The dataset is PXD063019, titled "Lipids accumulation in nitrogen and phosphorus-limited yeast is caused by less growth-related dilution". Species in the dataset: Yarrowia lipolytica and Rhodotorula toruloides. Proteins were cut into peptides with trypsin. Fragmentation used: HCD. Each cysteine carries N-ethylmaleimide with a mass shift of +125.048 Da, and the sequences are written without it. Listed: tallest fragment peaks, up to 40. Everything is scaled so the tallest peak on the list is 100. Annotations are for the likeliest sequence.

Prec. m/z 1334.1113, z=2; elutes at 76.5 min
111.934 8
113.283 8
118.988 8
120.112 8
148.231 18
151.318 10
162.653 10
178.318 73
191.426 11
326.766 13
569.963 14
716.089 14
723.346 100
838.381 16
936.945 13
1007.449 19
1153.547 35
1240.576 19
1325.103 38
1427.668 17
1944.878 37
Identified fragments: 723.346 [y6], 838.381 [y7], 1153.547 [y10], 1240.576 [y11], 1427.668 [b16], 1944.878 [b21], 1325.103 [parent-H2O++]
Ranking: {"ASGAMGSHGPSSLSSLSPAFDPFMNSK": "tentative, 60%", "anything else": "tentative, 40%"}
Precursor neutral mass: 2666.208 Da